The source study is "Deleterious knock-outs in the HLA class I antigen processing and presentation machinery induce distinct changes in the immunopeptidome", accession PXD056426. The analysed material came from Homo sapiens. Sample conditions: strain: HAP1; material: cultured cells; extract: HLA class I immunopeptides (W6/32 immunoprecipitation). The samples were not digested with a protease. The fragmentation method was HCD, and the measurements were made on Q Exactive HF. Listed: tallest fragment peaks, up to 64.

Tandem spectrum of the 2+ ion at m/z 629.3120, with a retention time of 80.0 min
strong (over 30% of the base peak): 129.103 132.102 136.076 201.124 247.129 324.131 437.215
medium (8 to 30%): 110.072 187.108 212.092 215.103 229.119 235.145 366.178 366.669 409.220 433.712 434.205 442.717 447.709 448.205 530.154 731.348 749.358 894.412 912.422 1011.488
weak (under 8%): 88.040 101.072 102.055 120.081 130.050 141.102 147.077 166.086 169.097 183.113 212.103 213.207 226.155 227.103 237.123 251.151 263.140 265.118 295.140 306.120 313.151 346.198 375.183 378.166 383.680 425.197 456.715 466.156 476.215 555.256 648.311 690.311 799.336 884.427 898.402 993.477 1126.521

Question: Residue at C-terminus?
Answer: Leucine or isoleucine [L/I].

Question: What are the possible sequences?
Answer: {"GEHLPNTYVDL": "firm, 99%"}

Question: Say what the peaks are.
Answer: 88.040 [Imm-D] | 102.055 [Imm-E] | 110.072 [Imm-H] | 132.102 [y(1)] | 136.076 [Imm-Y] | 187.108 [internal VD-28] | 212.103 [internal PN] | 215.103 [internal VD] | 229.119 [y(2)-18] | 235.145 [internal YV-28] | 237.123 [internal TY-28] | 247.129 [y(2)] | 251.151 [internal HL] | 263.140 [internal YV] | 265.118 [internal TY] | 295.140 [internal PNT-18] | 306.120 [b(3)-18] | 313.151 [internal PNT] | 324.131 [b(3)] | 346.198 [y(3)] | 366.178 [b(7)-18^2] | 366.669 [b(7)-17^2] | 375.183 [b(7)^2] | 378.166 [internal YVD] | 409.220 [a(4)] | 437.215 [b(4)] | 447.709 [b(8)-18^2] | 448.205 [b(8)-17^2] | 456.715 [b(8)^2] | 476.215 [internal PNTY] | 648.311 [b(6)] | 690.311 [internal PNTYVD] | 731.348 [b(7)-18] | 749.358 [b(7)] | 884.427 [a(8)] | 894.412 [b(8)-18] | 912.422 [b(8)] | 993.477 [b(9)-18] | 1011.488 [b(9)] | 1126.521 [b(10)]

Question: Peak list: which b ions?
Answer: b3, b4, b6, b7, b8, b9 and b10.

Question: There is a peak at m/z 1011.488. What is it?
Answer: Identity of m/z 1011.488: b(9) - the first 9 residues (GEHLPNTYV), charge 1+.

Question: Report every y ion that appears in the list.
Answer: y1, y2 and y3.